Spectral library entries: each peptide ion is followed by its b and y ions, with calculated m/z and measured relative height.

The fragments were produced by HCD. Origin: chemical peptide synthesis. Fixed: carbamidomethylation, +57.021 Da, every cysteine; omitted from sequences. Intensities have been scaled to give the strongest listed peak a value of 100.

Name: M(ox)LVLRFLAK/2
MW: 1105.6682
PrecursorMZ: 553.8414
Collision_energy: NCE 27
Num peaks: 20
147.113 66 y1
218.150 59 y2
261.127 47 b2
331.234 9 y3
360.195 47 b3
374.247 3 y6++
388.728 12 b6++
423.782 12 y7++
445.270 16 b7++
478.302 6 y4
480.324 6 y8++
480.789 12 b8++
629.380 6 b5
634.404 22 y5
747.488 56 y6
776.449 16 b6
846.556 81 y7
889.533 62 b7
959.640 12 y8
960.570 100 b8

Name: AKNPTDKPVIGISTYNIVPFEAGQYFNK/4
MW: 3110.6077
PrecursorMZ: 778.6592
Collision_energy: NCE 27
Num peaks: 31
147.113 2 y1
200.139 8 b2
261.156 5 y2
314.182 5 b3
408.224 4 y3
529.291 1 b15+++
561.319 1 b11++
567.305 5 b16+++
571.287 6 y4
600.788 73 y10++
605.000 5 b17+++
617.861 5 b12++
627.310 5 b6
650.322 6 y11++
661.377 4 b13++
699.346 2 y5
711.901 11 b14++
755.405 4 b7
756.367 14 y6
793.433 14 b15++
827.405 12 y7
850.454 100 b16++
906.996 55 b17++
951.526 2 b9
956.531 23 b18++
1064.610 4 b10
1103.516 7 y9
1200.568 89 y10
1234.715 2 b12
1299.637 2 y11
1300.673 1 y23++

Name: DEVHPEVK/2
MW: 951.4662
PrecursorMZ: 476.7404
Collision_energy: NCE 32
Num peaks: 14
147.113 45 y1
245.077 69 b2
246.181 46 y2
305.171 12 y5++
344.145 5 b3
354.706 15 y6++
375.224 5 y3
472.277 100 y4
481.204 35 b4
578.257 4 b5
609.336 28 y5
707.299 30 b6
708.404 17 y6
806.368 8 b7

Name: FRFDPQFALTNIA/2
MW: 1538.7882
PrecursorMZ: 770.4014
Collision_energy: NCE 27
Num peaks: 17
203.139 18 y2
317.182 9 y3
418.230 11 y4
451.245 9 b3
469.730 26 b7++
505.248 83 b8++
561.790 44 b9++
566.272 38 b4
612.314 44 b10++
669.336 30 b11++
725.878 100 b12++
791.383 21 b6
938.452 38 b7
1009.489 62 b8
1122.573 55 b9
1223.621 23 b10
1337.664 53 b11

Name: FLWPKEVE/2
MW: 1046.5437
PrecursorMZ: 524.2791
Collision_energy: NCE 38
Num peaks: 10
148.060 34 y1
247.129 6 y2
261.160 21 b2
301.163 3 y5++
376.171 6 y3
447.239 3 b3
504.266 33 y4
601.319 100 y5
787.398 31 y6
801.429 5 b6

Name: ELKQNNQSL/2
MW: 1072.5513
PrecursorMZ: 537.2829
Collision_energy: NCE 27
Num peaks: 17
132.102 39 y1
219.134 100 y2
243.134 17 b2
347.193 8 y3
364.190 13 b6++
371.229 4 b3
428.220 13 b7++
461.235 6 y4
471.736 12 b8++
499.287 8 b4
575.278 3 y5
703.337 5 y6
727.373 20 b6
831.432 56 y7
855.432 20 b7
942.464 7 b8
944.516 4 y8

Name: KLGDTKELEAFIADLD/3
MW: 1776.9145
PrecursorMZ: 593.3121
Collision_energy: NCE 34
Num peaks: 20
134.045 69 y1
242.186 9 b2
247.129 38 y2
299.208 2 b3
362.156 2 y3
386.714 1 b7++
414.235 14 b4
507.777 8 b9++
515.282 7 b5
543.295 33 b10++
616.830 100 b11++
643.377 7 b6
673.372 32 b12++
708.890 7 b13++
766.404 54 b14++
772.420 7 b7
885.504 9 b8
1014.547 12 b9
1085.584 14 b10
1232.652 12 b11

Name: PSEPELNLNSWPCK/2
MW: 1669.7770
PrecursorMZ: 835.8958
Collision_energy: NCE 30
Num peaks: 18
147.113 13 y1
185.092 16 b2
307.143 10 y2
314.135 47 b3
404.196 100 y3
540.230 10 b5
590.276 6 y4
653.314 6 b6
677.308 6 y5
679.332 24 y11++
743.853 3 y12++
791.350 18 y6
904.435 15 y7
1018.477 25 y8
1131.562 14 y9
1260.604 4 y10
1357.657 56 y11
1573.732 4 y13

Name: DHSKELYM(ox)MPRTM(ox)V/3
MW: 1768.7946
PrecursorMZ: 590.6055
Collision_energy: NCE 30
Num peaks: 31
118.086 9 y1
234.614 2 b4++
253.093 71 b2
265.122 2 y2
299.135 1 b5++
310.165 9 y5++
340.125 7 b3
355.677 6 b6++
366.169 4 y3
375.685 3 y6++
437.209 12 b7++
449.203 4 y7++
468.220 4 b4
510.726 12 b8++
522.270 5 y4
530.735 3 y8++
576.247 5 b9++
587.277 5 y9++
597.263 7 b5
619.323 100 y5
702.824 2 b11++
710.347 16 b6
715.846 4 y11++
750.364 43 y6
759.362 19 y12++
826.865 6 b13++
873.410 7 b7
897.399 19 y7
1020.445 2 b8
1060.462 4 y8
1173.547 2 y9

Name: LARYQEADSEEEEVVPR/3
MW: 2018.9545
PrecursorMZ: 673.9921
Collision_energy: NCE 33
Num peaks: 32
175.119 23 y1
185.128 5 b2
272.172 100 y2
316.679 3 b5++
341.230 12 b3
371.240 67 y3
381.201 11 b6++
416.719 5 b7++
470.309 73 y4
474.233 13 b8++
504.293 6 b4
517.749 9 b9++
582.270 4 b10++
594.773 4 y10++
599.351 82 y5
632.352 27 b5
646.791 8 b11++
728.394 82 y6
761.394 45 b6
775.834 1 b13++
832.431 29 b7
857.436 68 y7
947.458 69 b8
953.943 2 y16++
986.479 19 y8
1034.490 25 b9
1073.511 17 y9
1163.533 32 b10
1188.538 14 y10
1292.575 15 b11
1421.618 5 b12
1550.661 4 b13

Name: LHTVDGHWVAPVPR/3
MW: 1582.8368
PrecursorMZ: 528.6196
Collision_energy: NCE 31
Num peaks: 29
175.119 4 y1
234.650 5 y4++
251.150 88 b2
270.169 1 y5++
272.172 13 y2
352.198 9 b3
371.240 2 y3
380.690 21 b7++
412.742 2 y7++
451.266 2 b4
468.293 79 y4
473.730 26 b8++
481.272 8 y8++
509.783 13 y9++
523.264 9 b9++
539.330 100 y5
558.783 5 b10++
566.293 4 b5
567.296 12 y10++
616.830 10 y11++
623.315 6 b6
638.398 72 y6
667.354 59 y12++
735.884 3 y13++
760.374 20 b7
824.478 32 y7
961.537 1 y8
1018.558 2 y9
1133.585 5 y10

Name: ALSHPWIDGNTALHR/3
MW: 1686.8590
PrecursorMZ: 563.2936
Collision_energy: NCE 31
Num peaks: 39
156.593 7 y2++
175.119 40 y1
185.128 28 b2
213.135 10 y3++
248.653 12 y4++
299.177 18 y5++
312.178 46 y2
346.679 3 b6++
356.198 7 y6++
384.709 18 y7++
409.219 35 b4
425.262 96 y3
442.223 13 y8++
460.735 4 b8++
489.246 3 b9++
496.299 100 y4
498.765 6 y9++
506.272 9 b5
546.267 9 b10++
591.804 6 y10++
596.791 10 b11++
597.347 57 y5
632.309 17 b12++
640.331 71 y11++
692.352 45 b6
708.860 6 y12++
711.390 18 y6
752.376 29 y13++
768.411 42 y7
805.436 23 b7
883.438 61 y8
920.462 27 b8
977.484 27 b9
996.522 26 y9
1091.527 28 b10
1182.601 5 y10
1192.575 3 b11
1263.612 6 b12
1279.654 15 y11

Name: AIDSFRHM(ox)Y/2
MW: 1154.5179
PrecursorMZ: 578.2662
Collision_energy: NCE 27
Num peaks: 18
182.081 12 y1
185.128 26 b2
300.155 12 b3
329.117 14 y2
385.176 1 y5++
387.187 4 b4
414.212 13 b7++
428.692 20 y6++
466.175 7 y3
486.206 35 y7++
487.729 29 b8++
542.748 23 y8++
622.277 10 y4
690.357 12 b6
769.345 12 y5
827.416 24 b7
856.377 25 y6
971.404 100 y7